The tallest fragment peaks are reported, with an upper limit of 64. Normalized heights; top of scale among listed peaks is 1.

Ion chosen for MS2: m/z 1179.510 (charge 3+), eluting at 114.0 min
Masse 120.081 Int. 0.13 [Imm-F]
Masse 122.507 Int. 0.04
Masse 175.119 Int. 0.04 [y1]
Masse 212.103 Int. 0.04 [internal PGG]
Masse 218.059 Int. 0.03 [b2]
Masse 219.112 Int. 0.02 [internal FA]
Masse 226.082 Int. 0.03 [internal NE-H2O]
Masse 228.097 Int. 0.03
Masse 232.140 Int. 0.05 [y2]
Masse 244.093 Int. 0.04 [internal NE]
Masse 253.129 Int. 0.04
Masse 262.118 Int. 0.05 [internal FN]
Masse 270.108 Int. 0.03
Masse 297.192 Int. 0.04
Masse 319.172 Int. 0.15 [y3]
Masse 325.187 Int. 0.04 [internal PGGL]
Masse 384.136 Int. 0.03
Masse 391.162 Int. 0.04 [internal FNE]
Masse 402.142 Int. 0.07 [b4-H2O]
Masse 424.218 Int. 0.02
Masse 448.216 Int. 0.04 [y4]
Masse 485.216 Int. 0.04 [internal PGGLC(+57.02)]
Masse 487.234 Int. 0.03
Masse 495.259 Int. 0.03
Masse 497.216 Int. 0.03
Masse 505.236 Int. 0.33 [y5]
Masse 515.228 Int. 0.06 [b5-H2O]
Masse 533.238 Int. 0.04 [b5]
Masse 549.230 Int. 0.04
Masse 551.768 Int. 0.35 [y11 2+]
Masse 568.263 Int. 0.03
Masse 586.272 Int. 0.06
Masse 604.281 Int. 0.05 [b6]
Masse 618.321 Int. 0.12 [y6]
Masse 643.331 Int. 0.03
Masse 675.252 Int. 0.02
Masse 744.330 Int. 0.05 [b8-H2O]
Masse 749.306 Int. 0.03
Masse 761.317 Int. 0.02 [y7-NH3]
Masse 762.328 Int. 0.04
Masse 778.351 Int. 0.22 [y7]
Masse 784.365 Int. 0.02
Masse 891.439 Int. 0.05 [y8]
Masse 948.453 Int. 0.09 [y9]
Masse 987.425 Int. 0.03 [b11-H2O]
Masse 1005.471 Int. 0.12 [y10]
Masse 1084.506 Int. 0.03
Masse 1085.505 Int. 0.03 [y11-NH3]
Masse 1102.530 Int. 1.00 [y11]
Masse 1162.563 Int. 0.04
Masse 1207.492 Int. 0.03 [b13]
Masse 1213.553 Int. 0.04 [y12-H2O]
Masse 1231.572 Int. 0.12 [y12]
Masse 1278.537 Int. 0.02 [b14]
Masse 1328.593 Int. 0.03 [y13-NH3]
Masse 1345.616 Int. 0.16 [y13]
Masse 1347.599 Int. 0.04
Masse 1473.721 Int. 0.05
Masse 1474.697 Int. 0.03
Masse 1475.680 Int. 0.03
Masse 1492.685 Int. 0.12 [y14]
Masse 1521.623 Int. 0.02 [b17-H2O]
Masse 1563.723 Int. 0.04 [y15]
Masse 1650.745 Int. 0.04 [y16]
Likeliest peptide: GC(+57.02)TTLAGTGDASDASSSFAESAFNEPGGLC(+57.02)IGESGR - confident
Molecular formula: C143H222N42O59S2
Calculated monoisotopic mass: 3535.5104 Da
Intensity explained: 83%
Bond coverage: 21 of 35
From protein: NHL repeat-containing protein 2 (Nhlrc2, Q8BZW8)
Residues: 508-543
Taxon: Mus musculus
Neutral mass: 3535.508 Da
Stretches of unproven order: G1-C2, T3-L5, G7-D13, S15-E20

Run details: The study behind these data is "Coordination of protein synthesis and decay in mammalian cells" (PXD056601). The sample was prepared from Mus musculus. Digested with trypsin. The peptide ions were fragmented by HCD; the mass spectrometer was Orbitrap Exploris 480.